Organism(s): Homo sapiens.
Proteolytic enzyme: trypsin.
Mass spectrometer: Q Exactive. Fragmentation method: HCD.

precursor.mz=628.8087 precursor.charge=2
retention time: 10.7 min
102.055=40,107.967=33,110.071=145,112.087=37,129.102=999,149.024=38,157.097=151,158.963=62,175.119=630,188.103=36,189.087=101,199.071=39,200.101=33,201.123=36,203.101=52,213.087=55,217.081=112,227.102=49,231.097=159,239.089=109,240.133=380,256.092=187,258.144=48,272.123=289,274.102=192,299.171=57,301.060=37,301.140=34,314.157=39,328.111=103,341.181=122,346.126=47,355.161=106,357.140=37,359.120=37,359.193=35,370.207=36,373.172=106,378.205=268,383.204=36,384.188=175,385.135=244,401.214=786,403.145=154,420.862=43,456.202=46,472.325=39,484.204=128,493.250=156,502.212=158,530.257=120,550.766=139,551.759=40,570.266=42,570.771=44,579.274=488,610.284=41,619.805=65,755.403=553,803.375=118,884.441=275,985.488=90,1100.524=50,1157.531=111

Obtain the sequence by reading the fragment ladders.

The precursor's neutral mass is 1255.603 Da, given m/z 628.8087 and charge 2+.

y series, reading in from the C-terminus, initial value water plus a proton (19.018):
y1 175.119: +156.101 = R
y3 401.214: +226.095 = a gap, perhaps E + P
y4 530.257: +129.043 = E
y6 755.403: +225.146 = a gap, perhaps K + P
y7 884.441: +129.038 = E
y8 985.488: +101.047 = T
y9 1100.524: +115.036 = D
y10 1157.531: +57.007 = G
Interval from the last y ion to the full peptide (MH+): 99.08 = V

The b series goes from the N-terminus, and its starting value is a proton (1.007):
b(n) 157.097: +156.090 = a gap, perhaps R, or G + V
b(n) 272.123: +115.026 = D
b(n) 373.172: +101.049 = T
b(n) 502.212: +129.040 = E

From these steps alone: VGDTE[225.146]E[226.095]R.

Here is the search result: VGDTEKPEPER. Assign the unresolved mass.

225.146 = KP (calculated 225.148)
226.095 = PE (calculated 226.095)
The peptide's calculated mass is 1255.604 Da.

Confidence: confident
Assigned peaks: 175.119 y_1, 401.214 y_3, 530.257 y_4, 314.157 y_5++, 755.403 y_6, 378.205 y_6++, 884.441 y_7, 985.488 y_8, 493.250 y_8++, 1100.524 y_9, 550.766 y_9++, 1157.531 y_10, 579.274 y_10++, 157.097 b_2, 272.123 b_3, 373.172 b_4, 502.212 b_5, 383.204 y_3-H2O, 384.188 y_3-NH3, 610.284 y_5-NH3, 570.266 y_10-H2O++, 355.161 b_4-H2O, 484.204 b_5-H2O, 129.102 a_2, 619.805 precursor-H2O++, 189.087 int. DT-CO, 199.071 int. DT-H2O, 203.101 int. TE-CO, 213.087 int. TE-H2O, 217.081 int. DT, 227.102 int. PE, 231.097 int. TE, 240.133 int. EK-H2O, 256.092 int. GDT-H2O, 258.144 int. EK, 274.102 int. GDT, 328.111 int. DTE-H2O, 341.181 int. TEK-H2O, 346.126 int. DTE, 359.193 int. TEK, 403.145 int. GDTE, 102.055 Imm-E, 112.087 Imm-R-NH3, 570.771 y_10-H2O++ M+1